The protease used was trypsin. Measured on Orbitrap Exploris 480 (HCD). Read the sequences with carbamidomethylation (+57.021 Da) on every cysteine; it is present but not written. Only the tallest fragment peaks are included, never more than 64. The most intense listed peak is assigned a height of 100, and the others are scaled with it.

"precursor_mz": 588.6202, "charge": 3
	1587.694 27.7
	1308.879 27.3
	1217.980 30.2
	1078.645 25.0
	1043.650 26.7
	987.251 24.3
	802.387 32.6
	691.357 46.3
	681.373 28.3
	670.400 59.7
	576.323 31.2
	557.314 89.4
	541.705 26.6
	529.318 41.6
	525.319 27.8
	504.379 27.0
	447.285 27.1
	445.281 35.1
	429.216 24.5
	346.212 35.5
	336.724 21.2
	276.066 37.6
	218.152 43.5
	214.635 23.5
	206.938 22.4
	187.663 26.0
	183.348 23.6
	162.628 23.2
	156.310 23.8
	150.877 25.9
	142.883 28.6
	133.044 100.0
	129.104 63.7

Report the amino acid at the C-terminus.
The residue is lysine (K).

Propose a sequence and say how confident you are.
KWEIICDQDMVQAK
How sure: 99%

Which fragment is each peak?
immonium C(cam)	133.04
b4	557.31
y1-H2O	129.10
b5	670.40
y6	691.36
y2	218.15
a4	529.32
y3	346.21
y4	445.28
y7-NH3	802.39
y5	576.32
internal-WEI	429.22

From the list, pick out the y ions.
y2, y3, y4, y5 and y6.